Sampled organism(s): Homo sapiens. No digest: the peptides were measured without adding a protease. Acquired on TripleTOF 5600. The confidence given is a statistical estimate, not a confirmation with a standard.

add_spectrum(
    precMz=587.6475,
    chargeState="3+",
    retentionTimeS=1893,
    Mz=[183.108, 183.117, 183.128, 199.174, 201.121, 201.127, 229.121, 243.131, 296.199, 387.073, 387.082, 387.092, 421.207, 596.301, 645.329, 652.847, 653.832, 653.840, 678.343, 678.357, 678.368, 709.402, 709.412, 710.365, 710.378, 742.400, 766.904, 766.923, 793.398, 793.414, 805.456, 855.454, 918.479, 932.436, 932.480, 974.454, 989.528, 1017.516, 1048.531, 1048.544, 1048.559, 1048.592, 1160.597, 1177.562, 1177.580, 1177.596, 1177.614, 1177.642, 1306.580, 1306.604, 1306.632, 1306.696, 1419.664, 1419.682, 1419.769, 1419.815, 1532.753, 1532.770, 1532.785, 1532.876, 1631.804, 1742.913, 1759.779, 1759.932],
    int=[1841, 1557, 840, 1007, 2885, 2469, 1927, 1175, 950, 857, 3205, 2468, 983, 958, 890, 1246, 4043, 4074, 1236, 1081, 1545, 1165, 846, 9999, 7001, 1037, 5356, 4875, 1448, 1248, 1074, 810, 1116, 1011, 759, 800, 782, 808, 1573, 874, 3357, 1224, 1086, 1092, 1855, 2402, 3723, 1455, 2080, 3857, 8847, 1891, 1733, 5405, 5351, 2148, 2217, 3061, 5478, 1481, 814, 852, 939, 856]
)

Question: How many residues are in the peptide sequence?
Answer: It contains 14 residues.

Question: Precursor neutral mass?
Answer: Computed: 1759.921 Da. Method: (m/z − 1.00728) × 3.

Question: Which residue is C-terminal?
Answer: D, aspartate.

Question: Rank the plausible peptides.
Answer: EVILEEVRDFQLRD
Conf.: 99%

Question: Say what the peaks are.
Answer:
y11++: 710.37
y10: 1306.63
y12: 1532.79
y11: 1419.68
y12++: 766.90
y10++: 653.83
y8: 1048.56
a2: 201.12
y9: 1177.60
b2: 229.12
y6: 793.40
y9-NH3: 1160.60
y5: 678.36
b13-H2O++: 805.46
y10-NH3++: 645.33
y7-NH3: 932.48

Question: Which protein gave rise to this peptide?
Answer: Sortilin-related receptor (SORL1, Q92673), residues 291 to 304.